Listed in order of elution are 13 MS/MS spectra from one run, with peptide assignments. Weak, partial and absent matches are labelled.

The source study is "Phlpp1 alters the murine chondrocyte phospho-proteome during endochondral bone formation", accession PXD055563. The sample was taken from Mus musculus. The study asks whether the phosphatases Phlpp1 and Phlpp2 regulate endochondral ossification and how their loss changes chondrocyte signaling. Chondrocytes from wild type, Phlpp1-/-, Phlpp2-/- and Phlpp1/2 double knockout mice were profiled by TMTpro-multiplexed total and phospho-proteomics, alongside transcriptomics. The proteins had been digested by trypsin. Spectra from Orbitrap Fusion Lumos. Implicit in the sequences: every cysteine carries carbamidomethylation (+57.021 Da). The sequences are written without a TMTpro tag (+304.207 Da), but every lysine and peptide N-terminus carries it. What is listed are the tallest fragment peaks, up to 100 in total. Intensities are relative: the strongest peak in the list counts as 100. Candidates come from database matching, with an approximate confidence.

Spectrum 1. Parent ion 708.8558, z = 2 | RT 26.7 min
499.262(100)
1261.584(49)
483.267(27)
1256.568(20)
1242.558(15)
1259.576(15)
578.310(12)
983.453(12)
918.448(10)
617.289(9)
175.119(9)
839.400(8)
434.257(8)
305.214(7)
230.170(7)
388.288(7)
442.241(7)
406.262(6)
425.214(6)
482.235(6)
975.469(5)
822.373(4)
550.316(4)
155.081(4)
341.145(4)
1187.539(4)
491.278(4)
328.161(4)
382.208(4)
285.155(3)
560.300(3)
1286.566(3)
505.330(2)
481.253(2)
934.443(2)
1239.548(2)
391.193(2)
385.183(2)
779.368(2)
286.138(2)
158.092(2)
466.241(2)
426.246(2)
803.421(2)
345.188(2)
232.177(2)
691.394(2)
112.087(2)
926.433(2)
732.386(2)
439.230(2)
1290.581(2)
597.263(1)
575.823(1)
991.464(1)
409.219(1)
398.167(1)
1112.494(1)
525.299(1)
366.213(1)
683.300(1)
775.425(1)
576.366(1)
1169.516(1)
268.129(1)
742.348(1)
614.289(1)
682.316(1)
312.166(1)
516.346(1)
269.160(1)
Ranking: {"EGSPGADGPP[+15.9949]GR": "moderate"}
Peak annotations:
ion	m/z
y5	499.262
b3	578.310
y11	983.453
b7	918.448
y1	175.119
y9	839.400
b1	434.257
tag ion	305.214
y4	442.241
a1	406.262
y4-NH3	425.214
y5-NH3	482.235
b8	975.469
y9-NH3	822.373
a3	550.316
internal-PG	155.081
internal-PGAD	341.145
b2	491.278
y3-NH3	328.161
b3-H2O	560.300
y1-NH3	158.092
b6	803.421
y3	345.188
immonium R-NH3	112.087
y10	926.433
b5	732.386
y6-NH3	597.263
internal-PGADG	398.167
a6	775.425
internal-GPP[+15.9949]	268.129
y8	742.348
y6	614.289

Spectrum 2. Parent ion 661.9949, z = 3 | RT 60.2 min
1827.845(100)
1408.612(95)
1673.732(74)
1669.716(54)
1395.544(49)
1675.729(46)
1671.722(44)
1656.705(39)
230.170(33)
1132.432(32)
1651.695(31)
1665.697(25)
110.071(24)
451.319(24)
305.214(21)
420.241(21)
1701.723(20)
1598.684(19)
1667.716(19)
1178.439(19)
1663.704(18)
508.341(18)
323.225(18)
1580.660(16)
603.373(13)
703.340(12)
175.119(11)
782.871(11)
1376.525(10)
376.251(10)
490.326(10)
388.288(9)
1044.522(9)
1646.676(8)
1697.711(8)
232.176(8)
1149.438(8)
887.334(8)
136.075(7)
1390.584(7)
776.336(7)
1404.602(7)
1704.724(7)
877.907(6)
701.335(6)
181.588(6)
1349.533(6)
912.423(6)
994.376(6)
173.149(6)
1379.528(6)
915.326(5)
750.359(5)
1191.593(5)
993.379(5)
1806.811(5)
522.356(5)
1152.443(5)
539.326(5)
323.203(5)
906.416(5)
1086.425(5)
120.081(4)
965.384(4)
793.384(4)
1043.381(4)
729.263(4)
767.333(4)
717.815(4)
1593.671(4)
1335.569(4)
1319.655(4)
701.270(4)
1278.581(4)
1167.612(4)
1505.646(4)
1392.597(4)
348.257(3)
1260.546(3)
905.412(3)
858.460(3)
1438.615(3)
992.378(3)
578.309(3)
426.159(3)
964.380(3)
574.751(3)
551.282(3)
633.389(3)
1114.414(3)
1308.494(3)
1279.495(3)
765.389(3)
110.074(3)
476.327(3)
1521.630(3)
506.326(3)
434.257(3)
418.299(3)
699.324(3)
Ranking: {"DMNQFGEGEQAK plus a sodium ion in place of a proton (+21.982 Da), site not determined": "low"}
Peak annotations:
ion	m/z
y1	451.319
tag ion	305.214
b1	420.241
y11++	782.871
y7	1044.522
y8	1191.593
y2	522.356
immonium F	120.081
b4	793.384
y9	1319.655
y5	858.460
b2	551.282
y3-NH3	633.389
a4	765.389

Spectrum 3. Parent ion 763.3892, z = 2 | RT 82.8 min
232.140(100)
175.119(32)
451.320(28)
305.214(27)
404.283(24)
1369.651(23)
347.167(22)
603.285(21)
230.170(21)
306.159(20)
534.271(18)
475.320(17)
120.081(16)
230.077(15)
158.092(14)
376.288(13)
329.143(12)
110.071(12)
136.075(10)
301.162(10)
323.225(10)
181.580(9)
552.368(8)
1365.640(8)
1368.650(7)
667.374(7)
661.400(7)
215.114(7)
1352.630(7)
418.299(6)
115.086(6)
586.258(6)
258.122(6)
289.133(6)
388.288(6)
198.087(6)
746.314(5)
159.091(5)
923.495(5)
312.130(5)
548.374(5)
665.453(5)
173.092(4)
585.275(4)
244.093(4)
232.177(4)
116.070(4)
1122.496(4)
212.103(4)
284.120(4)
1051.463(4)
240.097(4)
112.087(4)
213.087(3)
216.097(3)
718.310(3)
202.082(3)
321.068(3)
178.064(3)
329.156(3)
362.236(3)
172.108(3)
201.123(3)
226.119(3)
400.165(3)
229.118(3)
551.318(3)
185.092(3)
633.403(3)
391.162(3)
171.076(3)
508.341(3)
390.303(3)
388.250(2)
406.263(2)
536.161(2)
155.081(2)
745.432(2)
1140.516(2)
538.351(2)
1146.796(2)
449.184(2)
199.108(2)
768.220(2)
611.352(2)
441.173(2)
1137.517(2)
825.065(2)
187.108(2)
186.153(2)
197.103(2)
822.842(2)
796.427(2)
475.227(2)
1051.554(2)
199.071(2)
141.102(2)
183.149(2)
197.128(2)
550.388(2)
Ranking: {"VAWFDQQN[+0.9840]GR": "very high"}
Peak annotations:
ion	m/z
y2	232.140
y1	175.119
tag ion	305.214
b1	404.283
y3	347.167
y5	603.285
b2	475.320
immonium F	120.081
y1-NH3	158.092
a1	376.288
b3	661.400
y2-NH3	215.114
y5-NH3	586.258
internal-AW	258.122
immonium W	159.091
b5	923.495
internal-DQ	244.093
y9	1122.496
y8	1051.463
immonium R-NH3	112.087
internal-DQ-CO	216.097
y6	718.310
y3-H2O	329.156
a3	633.403
internal-FDQ	391.162
internal-WFD	449.184
y4	475.227
b6	1051.554

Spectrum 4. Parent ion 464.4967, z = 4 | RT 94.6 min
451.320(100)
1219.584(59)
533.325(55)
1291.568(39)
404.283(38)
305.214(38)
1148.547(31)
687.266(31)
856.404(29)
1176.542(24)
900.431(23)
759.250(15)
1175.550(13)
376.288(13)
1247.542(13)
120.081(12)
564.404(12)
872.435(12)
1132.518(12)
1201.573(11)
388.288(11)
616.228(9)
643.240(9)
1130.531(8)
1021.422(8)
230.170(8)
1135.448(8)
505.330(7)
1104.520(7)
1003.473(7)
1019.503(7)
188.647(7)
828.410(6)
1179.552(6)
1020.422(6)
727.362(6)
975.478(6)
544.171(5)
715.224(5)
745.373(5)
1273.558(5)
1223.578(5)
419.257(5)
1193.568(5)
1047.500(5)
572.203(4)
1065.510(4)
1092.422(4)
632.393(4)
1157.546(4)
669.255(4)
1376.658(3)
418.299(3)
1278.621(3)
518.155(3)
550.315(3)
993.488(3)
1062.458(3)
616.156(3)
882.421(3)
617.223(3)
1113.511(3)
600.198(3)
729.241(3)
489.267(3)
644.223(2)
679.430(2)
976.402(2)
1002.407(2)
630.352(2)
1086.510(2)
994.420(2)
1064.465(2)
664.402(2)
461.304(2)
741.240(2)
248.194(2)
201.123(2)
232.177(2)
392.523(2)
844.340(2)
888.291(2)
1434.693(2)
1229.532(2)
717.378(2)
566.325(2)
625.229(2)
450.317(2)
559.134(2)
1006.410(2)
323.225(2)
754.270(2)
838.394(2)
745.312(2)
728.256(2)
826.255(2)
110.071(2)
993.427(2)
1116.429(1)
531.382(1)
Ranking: {"VEVTEFEDIK with a calcium ion in place of two protons (+37.947 Da); the site is not settled": "high"}
Peak annotations:
ion	m/z
y1	451.320
b2	533.325
b8	1291.568
b1	404.283
tag ion	305.214
a7	1148.547
b7	1176.542
b5	900.431
a1	376.288
immonium F	120.081
y2	564.404
a5	872.435
a2	505.330
y6-H2O	1104.520
a6	1019.503
b8-H2O	1273.558
y7	1223.578
b6	1047.500
b3	632.393
b5-H2O	882.421
y3	679.430
internal-VT	201.123
internal-E[+37.9469]FED	559.134

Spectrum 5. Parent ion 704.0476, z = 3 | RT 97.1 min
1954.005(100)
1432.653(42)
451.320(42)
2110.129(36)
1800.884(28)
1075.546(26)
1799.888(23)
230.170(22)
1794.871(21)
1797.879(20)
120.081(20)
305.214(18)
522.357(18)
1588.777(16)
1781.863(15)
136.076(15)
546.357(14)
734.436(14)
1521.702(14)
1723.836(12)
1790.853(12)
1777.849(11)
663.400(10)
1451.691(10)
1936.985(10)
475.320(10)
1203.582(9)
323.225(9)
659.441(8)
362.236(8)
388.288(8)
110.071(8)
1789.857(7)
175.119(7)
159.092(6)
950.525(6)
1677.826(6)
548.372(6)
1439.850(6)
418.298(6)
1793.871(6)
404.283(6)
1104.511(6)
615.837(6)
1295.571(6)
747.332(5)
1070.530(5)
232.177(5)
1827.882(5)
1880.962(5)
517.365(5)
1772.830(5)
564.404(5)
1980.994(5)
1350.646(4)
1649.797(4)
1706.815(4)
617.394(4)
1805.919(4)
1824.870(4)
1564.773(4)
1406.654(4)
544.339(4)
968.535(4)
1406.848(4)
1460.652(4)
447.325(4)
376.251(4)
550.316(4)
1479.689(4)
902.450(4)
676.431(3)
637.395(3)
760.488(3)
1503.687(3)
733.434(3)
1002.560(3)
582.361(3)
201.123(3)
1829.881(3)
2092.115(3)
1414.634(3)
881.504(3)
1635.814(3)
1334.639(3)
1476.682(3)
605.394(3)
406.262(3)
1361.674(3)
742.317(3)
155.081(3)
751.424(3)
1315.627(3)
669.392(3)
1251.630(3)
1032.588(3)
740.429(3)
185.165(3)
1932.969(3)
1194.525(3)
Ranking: {"GLAITFVSDENDAK + a sodium ion in place of a proton (+21.982 Da) (site open)": "high"}
Peak annotations:
ion	m/z
y1	451.320
prec	2110.129
immonium F	120.081
tag ion	305.214
y2	522.357
b12	1588.777
b3	546.357
y10	1451.691
b2	475.320
y8	1203.582
b4	659.441
b1	362.236
y7	1104.511
y9	1350.646
y11	1564.773
a2	447.325
b5	760.488
y12	1635.814
y4	751.424

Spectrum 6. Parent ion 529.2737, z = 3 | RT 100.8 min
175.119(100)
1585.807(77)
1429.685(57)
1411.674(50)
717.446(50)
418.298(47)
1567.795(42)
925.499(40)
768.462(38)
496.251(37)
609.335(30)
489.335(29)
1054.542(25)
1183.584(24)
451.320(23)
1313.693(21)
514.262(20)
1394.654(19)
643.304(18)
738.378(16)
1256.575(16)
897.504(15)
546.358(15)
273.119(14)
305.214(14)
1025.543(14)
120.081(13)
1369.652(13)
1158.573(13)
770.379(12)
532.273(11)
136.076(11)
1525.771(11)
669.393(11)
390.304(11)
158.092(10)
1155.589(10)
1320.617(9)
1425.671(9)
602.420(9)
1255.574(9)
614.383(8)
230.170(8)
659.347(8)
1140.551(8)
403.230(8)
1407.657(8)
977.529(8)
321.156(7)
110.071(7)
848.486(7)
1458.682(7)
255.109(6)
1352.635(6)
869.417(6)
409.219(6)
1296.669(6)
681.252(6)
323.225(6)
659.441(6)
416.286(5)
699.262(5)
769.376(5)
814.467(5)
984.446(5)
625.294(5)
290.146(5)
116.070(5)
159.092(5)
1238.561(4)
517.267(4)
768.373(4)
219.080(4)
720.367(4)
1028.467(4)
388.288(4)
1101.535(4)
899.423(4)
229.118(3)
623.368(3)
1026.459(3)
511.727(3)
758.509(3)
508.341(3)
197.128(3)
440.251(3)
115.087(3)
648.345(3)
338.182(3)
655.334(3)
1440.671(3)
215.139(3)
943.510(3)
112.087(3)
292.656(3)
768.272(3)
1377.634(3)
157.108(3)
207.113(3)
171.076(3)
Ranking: {"IQLVEEELDR with a calcium ion in place of two protons (+37.947 Da) (unlocalised)": "high"}
Peak annotations:
ion	m/z
y1	175.119
prec	1585.807
b1	418.298
b5	925.499
b6	1054.542
b7	1183.584
y4-H2O	514.262
y5-H2O	643.304
a5	897.504
b2	546.358
y2-NH3	273.119
tag ion	305.214
y4	532.273
a1	390.304
y1-NH3	158.092
a7	1155.589
y3	403.230
b8	1296.669
b3	659.441
y2	290.146
y8-H2O++	511.727
b4	758.509
immonium R-NH3	112.087
y1-H2O	157.108

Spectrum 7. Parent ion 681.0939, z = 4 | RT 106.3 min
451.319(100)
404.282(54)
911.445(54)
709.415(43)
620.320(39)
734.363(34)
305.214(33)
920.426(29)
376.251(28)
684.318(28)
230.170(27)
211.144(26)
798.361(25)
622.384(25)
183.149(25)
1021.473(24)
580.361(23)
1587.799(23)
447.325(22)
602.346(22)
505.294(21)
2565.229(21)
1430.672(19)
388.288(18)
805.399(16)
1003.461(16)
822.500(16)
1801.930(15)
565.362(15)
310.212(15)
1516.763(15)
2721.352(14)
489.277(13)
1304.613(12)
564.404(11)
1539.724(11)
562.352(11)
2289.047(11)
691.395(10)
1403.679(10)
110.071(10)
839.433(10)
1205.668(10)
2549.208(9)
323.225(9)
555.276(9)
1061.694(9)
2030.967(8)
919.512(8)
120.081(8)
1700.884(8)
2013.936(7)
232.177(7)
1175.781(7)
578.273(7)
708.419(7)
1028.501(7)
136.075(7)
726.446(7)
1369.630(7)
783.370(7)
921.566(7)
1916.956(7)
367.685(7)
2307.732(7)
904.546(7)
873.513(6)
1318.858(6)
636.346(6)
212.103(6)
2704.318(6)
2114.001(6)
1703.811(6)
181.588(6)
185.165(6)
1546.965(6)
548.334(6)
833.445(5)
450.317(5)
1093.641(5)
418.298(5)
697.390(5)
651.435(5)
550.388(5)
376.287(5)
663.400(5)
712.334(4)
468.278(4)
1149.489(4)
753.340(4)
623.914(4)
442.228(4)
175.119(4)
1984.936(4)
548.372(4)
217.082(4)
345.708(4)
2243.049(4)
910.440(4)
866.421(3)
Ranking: {"AEDNADTLALVFEAPNQEK with a calcium ion in place of two protons (+37.947 Da) (unlocalised)": "high"}
Peak annotations:
ion	m/z
y1	451.319
b3	620.320
b4	734.363
tag ion	305.214
b6	920.426
b1	376.251
b7	1021.473
y2	580.361
y11	1587.799
b2	505.294
b5	805.399
b7-H2O	1003.461
y13	1801.930
y10	1516.763
prec	2721.352
y8	1304.613
y2-H2O	562.352
y3-NH3	691.395
y9	1403.679
y5	919.512
immonium F	120.081
y12	1700.884
b16	2013.936
y3	708.419
y14	1916.956
y3-H2O++	345.708

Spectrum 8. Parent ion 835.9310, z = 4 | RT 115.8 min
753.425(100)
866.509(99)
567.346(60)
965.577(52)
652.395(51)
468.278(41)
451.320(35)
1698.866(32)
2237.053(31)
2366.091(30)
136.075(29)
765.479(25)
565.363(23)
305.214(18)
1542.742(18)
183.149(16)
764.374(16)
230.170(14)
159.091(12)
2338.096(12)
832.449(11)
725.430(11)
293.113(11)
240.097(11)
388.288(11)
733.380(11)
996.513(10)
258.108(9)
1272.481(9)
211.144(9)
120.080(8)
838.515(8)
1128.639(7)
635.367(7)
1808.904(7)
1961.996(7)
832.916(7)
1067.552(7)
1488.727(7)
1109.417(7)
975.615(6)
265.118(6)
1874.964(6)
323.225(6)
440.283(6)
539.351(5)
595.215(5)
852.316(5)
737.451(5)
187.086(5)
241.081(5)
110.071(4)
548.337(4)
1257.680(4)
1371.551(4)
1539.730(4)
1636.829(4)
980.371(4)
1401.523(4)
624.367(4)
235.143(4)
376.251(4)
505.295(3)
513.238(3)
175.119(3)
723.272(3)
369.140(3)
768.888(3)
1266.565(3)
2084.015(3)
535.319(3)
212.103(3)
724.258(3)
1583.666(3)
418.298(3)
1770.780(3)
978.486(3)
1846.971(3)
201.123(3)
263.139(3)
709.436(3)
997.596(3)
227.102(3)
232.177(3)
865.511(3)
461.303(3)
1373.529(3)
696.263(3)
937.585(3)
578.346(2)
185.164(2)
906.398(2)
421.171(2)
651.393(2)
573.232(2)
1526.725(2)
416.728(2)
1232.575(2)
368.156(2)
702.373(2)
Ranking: {"YVWLVYEQEQPLSCDEPILSNK + a sodium ion in place of a proton (+21.982 Da) (site open)": "high"}
Peak annotations:
ion	m/z
b3	753.425
b4	866.509
b2	567.346
b5	965.577
y3	652.395
b1	468.278
y1	451.320
b15	2237.053
b16	2366.091
immonium Y	136.075
y4	765.479
y2	565.363
tag ion	305.214
internal-PL-CO	183.149
immonium W	159.091
a16	2338.096
a3	725.430
internal-YE	293.113
internal-EQ-H2O	240.097
internal-EQ	258.108
internal-PL	211.144
a4	838.515
b6	1128.639
y3-NH3	635.367
b13	1961.996
y6	975.615
internal-YE-CO	265.118
b12	1874.964
a1	440.283
a2	539.351
y2-NH3	548.337
b7	1257.680
internal-VY-CO	235.143
y15	2084.015
y14++	978.486
a12	1846.971
internal-LS	201.123
internal-VY	263.139
internal-EP	227.102
a5	937.585
internal-YEQ	421.171
internal-PLSCD	573.232

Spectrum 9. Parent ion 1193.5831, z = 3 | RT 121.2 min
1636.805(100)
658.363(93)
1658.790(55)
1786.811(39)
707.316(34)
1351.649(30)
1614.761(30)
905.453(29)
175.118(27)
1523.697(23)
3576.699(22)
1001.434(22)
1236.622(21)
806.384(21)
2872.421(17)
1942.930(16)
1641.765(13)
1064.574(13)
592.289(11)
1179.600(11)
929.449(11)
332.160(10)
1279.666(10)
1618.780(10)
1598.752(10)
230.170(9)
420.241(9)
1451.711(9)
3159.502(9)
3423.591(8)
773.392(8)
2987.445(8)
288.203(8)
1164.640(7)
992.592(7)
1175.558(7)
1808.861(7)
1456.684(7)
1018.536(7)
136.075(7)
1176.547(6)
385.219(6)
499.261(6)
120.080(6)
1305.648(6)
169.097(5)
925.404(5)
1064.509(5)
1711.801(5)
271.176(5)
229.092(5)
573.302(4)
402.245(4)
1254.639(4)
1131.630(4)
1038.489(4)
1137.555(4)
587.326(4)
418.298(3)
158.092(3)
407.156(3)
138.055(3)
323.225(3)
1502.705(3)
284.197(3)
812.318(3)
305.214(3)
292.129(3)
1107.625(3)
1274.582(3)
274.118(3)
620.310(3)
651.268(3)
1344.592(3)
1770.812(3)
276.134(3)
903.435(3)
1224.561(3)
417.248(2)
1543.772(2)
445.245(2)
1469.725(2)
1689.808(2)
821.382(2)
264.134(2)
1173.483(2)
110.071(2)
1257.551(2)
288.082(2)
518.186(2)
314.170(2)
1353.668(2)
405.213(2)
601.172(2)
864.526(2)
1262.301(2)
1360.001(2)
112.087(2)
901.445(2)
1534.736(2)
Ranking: {"DGDDVVIIGLFQGDGDPAYLQYQDAANNLR and a sodium ion in place of a proton (+21.982 Da), position not fixed by the fragments": "high"}
Peak annotations:
ion	m/z
y14	1636.805
y6	658.363
b4	707.316
b6	905.453
y1	175.118
b5	806.384
y26	2872.421
b16	1942.930
b3	592.289
internal-PAY	332.160
b1	420.241
y29	3159.502
y7	773.392
y27	2987.445
y2	288.203
y16	1808.861
b7	1018.536
immonium Y	136.075
y3-NH3	385.219
y4-NH3	499.261
immonium F	120.080
y11	1305.648
internal-PA	169.097
y9	1064.509
y2-NH3	271.176
internal-NN	229.092
internal-PAYLQ	573.302
y3	402.245
b8	1131.630
y5	587.326
y1-NH3	158.092
internal-YQD	407.156
internal-IIG	284.197
tag ion	305.214
internal-QY	292.129
internal-FQ	276.134
y22++	1224.561
internal-PAYL	445.245
internal-QY-CO	264.134
internal-GDD	288.082
internal-DVV	314.170
internal-YLQ	405.213
immonium R-NH3	112.087
y8	901.445

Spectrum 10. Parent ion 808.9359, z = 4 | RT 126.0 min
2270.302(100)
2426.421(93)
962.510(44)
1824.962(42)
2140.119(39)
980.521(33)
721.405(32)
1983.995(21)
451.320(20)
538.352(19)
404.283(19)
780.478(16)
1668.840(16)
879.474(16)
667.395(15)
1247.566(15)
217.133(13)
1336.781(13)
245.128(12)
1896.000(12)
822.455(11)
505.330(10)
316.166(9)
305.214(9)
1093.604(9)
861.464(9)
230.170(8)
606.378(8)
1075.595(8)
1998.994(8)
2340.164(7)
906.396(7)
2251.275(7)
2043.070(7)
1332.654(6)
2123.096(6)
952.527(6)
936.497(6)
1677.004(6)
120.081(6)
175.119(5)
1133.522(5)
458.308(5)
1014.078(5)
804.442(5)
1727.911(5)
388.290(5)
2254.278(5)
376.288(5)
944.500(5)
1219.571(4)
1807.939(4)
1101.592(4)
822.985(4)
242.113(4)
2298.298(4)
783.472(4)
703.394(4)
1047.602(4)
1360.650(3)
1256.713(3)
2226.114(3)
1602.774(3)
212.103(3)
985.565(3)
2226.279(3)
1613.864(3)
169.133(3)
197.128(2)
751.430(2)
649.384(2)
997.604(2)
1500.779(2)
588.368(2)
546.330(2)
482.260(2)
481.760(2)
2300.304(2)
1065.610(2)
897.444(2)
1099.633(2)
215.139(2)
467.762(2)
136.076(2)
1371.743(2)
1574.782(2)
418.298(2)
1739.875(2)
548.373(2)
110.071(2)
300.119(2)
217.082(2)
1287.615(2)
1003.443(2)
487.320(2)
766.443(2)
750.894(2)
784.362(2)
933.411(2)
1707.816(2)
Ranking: {"VTTDTGTIPFAPNLEDINNILESK, carrying a sodium ion in place of a proton (+21.982 Da) at an undetermined site": "high"}
Peak annotations:
ion	m/z
b7-H2O	962.510
y13	1824.962
y16	2140.119
b7	980.521
b4	721.405
y1	451.320
y2	538.352
b1	404.283
y4	780.478
b6	879.474
y3	667.395
internal-PF-CO	217.133
internal-PF	245.128
y14	1896.000
b5	822.455
b2	505.330
internal-PFA	316.166
tag ion	305.214
b8	1093.604
b6-H2O	861.464
b3	606.378
b8-H2O	1075.595
b16	1998.994
b19	2340.164
y15	2043.070
y16-NH3	2123.096
a7	952.527
immonium F	120.081
y12	1727.911
a1	376.288
y13-NH3	1807.939
b4-H2O	703.394
b18	2226.114
internal-PN	212.103
y11	1613.864
internal-TI-H2O	197.128
y3-H2O	649.384
y10	1500.779
b3-H2O	588.368
a8	1065.610
internal-TI	215.139
y9	1371.743
internal-TD	217.082
b2-H2O	487.320
y10++	750.894

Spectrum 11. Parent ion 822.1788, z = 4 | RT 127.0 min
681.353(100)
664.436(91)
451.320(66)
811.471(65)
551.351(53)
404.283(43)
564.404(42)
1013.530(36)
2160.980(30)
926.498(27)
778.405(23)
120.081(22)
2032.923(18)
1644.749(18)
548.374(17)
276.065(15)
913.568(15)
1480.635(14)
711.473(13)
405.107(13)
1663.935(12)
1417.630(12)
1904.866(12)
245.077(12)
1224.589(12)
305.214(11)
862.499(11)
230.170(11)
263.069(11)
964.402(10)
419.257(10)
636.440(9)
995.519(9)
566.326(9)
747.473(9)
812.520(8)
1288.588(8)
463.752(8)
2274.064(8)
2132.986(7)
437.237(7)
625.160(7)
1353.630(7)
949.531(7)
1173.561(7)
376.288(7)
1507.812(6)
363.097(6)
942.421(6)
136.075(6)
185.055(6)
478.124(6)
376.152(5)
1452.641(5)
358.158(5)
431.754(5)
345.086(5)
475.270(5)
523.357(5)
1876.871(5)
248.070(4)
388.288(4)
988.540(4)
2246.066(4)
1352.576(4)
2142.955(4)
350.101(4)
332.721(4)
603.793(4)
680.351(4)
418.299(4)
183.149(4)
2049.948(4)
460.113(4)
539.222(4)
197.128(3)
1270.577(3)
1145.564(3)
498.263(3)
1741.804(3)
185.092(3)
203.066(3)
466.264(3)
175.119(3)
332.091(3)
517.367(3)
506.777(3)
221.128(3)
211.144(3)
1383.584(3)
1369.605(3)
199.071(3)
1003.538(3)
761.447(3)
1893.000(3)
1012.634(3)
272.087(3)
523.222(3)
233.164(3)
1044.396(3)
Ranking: {"NFDPPIEEFNDPYQQLVTTFIK plus a sodium ion in place of a proton (+21.982 Da), site not determined": "high"}
Peak annotations:
ion	m/z
b3	681.353
y1	451.320
y2	564.404
b15	2160.980
b4	778.405
immonium F	120.081
b14	2032.923
b11	1644.749
y5	913.568
y3	711.473
b13	1904.866
tag ion	305.214
b1	419.257
b2	566.326
y4	812.520
b16	2274.064
a15	2132.986
internal-PPIE	437.237
immonium Y	136.075
a13	1876.871
b6	988.540
a16	2246.066
b15-H2O	2142.955
b12	1741.804
y13	1893.000
y6	1012.634

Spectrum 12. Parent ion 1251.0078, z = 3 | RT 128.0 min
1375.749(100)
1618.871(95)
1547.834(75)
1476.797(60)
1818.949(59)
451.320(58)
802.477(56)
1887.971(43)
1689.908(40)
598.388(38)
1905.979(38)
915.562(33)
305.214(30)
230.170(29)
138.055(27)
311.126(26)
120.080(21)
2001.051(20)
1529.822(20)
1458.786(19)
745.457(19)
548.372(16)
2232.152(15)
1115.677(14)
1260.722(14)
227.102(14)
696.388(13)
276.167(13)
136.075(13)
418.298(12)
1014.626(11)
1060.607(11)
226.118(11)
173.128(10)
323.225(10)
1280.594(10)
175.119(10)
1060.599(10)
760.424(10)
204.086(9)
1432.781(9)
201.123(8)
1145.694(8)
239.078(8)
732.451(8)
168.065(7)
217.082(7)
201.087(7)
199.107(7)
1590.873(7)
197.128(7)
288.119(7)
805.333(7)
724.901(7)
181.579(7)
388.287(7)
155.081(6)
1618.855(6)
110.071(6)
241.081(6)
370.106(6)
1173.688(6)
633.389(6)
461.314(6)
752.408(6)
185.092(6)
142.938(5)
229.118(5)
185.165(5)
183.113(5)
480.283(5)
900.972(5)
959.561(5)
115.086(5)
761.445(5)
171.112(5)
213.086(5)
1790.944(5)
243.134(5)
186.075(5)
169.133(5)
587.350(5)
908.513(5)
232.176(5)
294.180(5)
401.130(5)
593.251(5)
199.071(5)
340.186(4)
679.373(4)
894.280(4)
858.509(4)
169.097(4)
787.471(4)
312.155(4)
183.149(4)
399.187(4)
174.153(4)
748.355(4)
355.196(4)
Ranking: {"RTGPAATTLSDTAAAESLVDSSEVTVIGFFK picked at isotope +1": "very high"}
Peak annotations:
ion	m/z
b11	1375.749
b14	1618.871
b13	1547.834
b12	1476.797
b16	1818.949
y1	451.320
y4	802.477
b17-H2O	1887.971
b15	1689.908
y2	598.388
b17	1905.979
y5	915.562
tag ion	305.214
immonium F	120.080
b18-H2O	2001.051
b13-H2O	1529.822
b12-H2O	1458.786
y3	745.457
y7	1115.677
b10	1260.722
y6	1014.626
b8	1060.607
internal-GPA	226.118
internal-LS-CO	173.128
internal-LS	201.123
a9	1145.694
internal-DT	217.082
internal-AE	201.087
a14	1590.873
internal-DTA	288.119
internal-GP	155.081
b9	1173.688
b1	461.314
internal-EV	229.118
internal-LS-H2O	183.113
b7++	480.283
b16-H2O++	900.972
b7	959.561
internal-IG	171.112
a16	1790.944
b9++	587.350
internal-DT-H2O	199.071
b11-H2O++	679.373
b6	858.509
internal-PA	169.097
b5	787.471

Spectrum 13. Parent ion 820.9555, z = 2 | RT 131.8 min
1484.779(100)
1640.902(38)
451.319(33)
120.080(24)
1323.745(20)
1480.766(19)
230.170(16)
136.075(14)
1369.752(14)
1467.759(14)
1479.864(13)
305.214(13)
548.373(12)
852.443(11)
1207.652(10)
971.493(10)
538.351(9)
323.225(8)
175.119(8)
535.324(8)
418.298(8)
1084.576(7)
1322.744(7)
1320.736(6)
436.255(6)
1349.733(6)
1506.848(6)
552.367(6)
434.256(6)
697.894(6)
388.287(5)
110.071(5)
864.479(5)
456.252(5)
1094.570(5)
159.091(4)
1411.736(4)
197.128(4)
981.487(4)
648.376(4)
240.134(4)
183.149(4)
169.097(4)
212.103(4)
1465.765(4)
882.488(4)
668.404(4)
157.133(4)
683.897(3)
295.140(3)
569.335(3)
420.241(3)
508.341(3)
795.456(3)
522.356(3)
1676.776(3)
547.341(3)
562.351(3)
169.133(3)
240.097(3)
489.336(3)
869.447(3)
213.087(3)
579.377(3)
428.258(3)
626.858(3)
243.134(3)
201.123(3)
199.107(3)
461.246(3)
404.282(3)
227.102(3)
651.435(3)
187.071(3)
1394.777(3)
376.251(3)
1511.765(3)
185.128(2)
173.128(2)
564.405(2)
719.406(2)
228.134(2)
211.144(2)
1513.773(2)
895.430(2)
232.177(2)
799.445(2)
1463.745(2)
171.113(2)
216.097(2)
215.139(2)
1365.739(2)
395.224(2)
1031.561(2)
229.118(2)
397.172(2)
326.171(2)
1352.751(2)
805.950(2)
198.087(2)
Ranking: {"ELIEIISGAAALD with a sodium ion in place of a proton (+21.982 Da) (unlocalised)": "low"}
Peak annotations:
ion	m/z
prec	1640.902
b10	1323.745
tag ion	305.214
y12	1207.652
b1	434.256
y11	1094.570
y10	981.487
b2	547.341
b11	1394.777
y2-H2O	229.118